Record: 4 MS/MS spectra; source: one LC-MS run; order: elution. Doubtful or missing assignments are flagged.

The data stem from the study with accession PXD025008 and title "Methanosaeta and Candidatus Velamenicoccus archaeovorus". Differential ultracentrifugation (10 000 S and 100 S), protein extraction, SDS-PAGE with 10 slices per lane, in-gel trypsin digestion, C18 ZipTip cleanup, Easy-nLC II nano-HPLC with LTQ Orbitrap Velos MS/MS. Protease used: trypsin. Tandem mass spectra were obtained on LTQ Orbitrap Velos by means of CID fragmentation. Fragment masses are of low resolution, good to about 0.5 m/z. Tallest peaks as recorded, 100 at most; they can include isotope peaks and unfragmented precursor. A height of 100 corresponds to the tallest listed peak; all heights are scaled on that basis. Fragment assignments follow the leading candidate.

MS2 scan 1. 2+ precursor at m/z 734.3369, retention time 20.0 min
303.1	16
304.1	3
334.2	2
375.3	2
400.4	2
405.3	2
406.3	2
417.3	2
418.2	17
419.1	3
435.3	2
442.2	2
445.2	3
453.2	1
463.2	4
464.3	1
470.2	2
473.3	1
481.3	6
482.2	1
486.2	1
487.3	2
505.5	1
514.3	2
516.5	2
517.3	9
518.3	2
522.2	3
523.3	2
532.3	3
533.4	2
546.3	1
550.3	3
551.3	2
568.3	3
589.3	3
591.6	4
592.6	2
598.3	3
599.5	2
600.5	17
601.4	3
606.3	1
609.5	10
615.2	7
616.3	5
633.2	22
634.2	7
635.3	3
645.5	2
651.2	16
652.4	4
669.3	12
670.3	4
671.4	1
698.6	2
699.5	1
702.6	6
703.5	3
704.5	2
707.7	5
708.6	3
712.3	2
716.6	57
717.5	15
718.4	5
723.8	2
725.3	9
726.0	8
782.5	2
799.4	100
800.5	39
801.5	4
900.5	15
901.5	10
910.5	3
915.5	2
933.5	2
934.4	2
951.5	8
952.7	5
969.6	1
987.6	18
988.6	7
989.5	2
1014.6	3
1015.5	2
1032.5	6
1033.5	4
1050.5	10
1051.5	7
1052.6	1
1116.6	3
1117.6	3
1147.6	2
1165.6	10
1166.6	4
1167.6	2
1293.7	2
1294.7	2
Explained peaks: 303.1 -> y2, 418.2 -> y3, 419.1 -> y3 M+1, 463.2 -> b4-H2O, 464.3 -> b4-H2O M+1, 481.3 -> b4, 482.2 -> b4 M+1, 517.3 -> y4, 518.3 -> y4 M+1, 568.3 -> b5, 600.5 -> y11-H2O²⁺, 609.5 -> y11²⁺, 651.2 -> b6-H2O, 652.4 -> b6-H2O M+1, 669.3 -> b6, 670.3 -> b6 M+1, 725.3 -> p-H2O²⁺, 799.4 -> y7, 800.5 -> y7 M+1, 900.5 -> y8, 901.5 -> y8 M+1, 933.5 -> b9-H2O, 951.5 -> b9, 952.7 -> b9 M+1, 987.6 -> y9, 988.6 -> y9 M+1, 1032.5 -> b10-H2O, 1050.5 -> b10, 1051.5 -> b10 M+1, 1116.6 -> y10, 1147.6 -> b11-H2O, 1165.6 -> b11, 1166.6 -> b11 M+1, 1293.7 -> b12, 1294.7 -> b12 M+1
Peptide: YSTESTPGQVN[+0.9840]QR
Posterior probability: 90%
Not ruled out: YSTESTPGQVNQ[+0.9840]R 5%
The site of the modification is ambiguous.
PTMs: deamidation on N11; Chemical formula: C60H94N18O25; Residues the ladder does not order: Y1-S2, P7-Q9

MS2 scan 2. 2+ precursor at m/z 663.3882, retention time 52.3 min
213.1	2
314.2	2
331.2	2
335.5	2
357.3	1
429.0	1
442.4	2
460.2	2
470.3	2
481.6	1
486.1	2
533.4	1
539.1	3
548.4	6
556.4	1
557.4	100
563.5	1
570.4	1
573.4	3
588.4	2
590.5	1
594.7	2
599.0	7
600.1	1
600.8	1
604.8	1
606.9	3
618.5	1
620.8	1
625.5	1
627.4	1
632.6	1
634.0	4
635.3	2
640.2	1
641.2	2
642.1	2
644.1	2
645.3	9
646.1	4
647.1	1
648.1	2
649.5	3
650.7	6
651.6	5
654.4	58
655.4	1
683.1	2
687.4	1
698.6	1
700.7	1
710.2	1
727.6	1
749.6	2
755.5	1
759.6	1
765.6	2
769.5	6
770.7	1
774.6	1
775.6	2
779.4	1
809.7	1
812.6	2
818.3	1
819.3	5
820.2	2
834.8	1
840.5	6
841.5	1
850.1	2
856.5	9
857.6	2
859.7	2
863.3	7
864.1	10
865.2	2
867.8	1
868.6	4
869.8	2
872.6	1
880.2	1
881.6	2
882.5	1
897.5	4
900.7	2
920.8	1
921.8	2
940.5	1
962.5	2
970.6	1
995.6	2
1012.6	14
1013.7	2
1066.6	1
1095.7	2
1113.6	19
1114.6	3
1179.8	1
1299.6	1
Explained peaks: 548.4 -> y11-H2O²⁺, 557.4 -> y5, 606.9 -> y12²⁺, 769.5 -> y7, 770.7 -> y7 M+1, 840.5 -> y8, 841.5 -> y8 M+1, 897.5 -> y9, 1012.6 -> y10, 1013.7 -> y10 M+1, 1095.7 -> y11-H2O, 1113.6 -> y11, 1114.6 -> y11 M+1
Peptide: LVTN[+0.9840]GADPIIALK
Posterior probability: 99%
PTMs: deamidation on N4; Chemical formula: C60H104N14O19; Residues the ladder does not order: D7-P8, I9-K13

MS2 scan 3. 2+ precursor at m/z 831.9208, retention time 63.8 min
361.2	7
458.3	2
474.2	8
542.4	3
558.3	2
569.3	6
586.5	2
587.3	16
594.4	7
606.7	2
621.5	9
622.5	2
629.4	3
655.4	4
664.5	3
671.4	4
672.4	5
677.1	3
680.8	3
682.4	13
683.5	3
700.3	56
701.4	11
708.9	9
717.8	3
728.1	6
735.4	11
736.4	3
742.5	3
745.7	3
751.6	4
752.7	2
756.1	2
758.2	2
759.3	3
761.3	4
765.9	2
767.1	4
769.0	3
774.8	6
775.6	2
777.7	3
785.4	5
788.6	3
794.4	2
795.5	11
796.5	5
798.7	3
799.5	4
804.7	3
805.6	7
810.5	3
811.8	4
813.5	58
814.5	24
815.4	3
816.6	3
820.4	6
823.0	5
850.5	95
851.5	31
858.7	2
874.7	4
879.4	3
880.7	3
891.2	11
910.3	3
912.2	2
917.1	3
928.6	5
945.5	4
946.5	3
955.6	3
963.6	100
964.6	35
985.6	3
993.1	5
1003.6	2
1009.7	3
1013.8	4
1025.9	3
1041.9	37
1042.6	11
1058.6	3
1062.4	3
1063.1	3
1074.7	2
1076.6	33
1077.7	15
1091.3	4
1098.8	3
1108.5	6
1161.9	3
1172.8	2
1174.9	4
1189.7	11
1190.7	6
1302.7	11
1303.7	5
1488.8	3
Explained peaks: 361.2 -> y3, 569.3 -> b6-H2O, 587.3 -> b6, 621.5 -> y5, 622.5 -> y5 M+1, 682.4 -> b7-H2O, 683.5 -> b7-H2O M+1, 700.3 -> b7, 701.4 -> b7 M+1, 735.4 -> y6, 736.4 -> y6 M+1, 795.5 -> b8-H2O, 813.5 -> b8, 814.5 -> b8 M+1, 850.5 -> y7, 851.5 -> y7 M+1, 928.6 -> b9, 945.5 -> y8-H2O, 963.6 -> y8, 964.6 -> y8 M+1, 1058.6 -> y9-H2O, 1076.6 -> y9, 1077.7 -> y9 M+1, 1189.7 -> b11 or y10, 1302.7 -> b12, 1303.7 -> b12 M+1, 1488.8 -> b14
Peptide: AASDELIIN[+0.9840]NFLGER
Posterior probability: 85%
Not ruled out: AASDELIINN[+0.9840]FLGER 10%
The site of the modification is ambiguous.
PTMs: deamidation on N9; Chemical formula: C72H115N19O26; Residues the ladder does not order: A1-L6, F11-L12, G13-E14

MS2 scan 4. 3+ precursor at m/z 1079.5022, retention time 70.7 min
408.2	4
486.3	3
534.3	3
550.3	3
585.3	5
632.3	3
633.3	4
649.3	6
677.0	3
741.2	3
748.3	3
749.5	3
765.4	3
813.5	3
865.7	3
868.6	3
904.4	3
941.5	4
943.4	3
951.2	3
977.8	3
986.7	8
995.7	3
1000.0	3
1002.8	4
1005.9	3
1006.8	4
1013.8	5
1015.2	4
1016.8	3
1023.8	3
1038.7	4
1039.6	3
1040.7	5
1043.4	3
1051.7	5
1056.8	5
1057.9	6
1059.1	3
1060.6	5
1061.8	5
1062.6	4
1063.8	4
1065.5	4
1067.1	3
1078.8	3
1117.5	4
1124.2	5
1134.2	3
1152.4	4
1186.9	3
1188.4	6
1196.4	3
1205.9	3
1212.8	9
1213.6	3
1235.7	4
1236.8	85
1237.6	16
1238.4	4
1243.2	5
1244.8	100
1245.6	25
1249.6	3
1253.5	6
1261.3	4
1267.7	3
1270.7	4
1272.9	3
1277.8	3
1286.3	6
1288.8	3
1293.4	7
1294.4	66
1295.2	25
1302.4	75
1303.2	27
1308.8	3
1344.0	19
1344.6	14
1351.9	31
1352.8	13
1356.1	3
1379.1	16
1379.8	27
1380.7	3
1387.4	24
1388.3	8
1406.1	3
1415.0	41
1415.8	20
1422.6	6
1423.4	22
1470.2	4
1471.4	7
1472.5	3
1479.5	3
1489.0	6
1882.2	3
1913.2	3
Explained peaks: 408.2 -> b3, 550.3 -> b5, 633.3 -> y5-H2O, 649.3 -> b6, 1000.0 -> b20²⁺, 1236.8 -> y23²⁺, 1294.4 -> y24²⁺, 1308.8 -> y11, 1344.0 -> y25²⁺, 1379.1 -> y26²⁺, 1415.0 -> y27²⁺, 1423.4 -> b27²⁺ or y12
Peptide: M[+15.9949]FLAAVDPSGANYGMTLGDAEKDDVIFESR via the M+1 peak
Posterior probability: 80%
Not ruled out: MFLAAVDPSGANYGM[+15.9949]TLGDAEKDDVIFESR via the M+1 peak 15%
The site of the modification is ambiguous.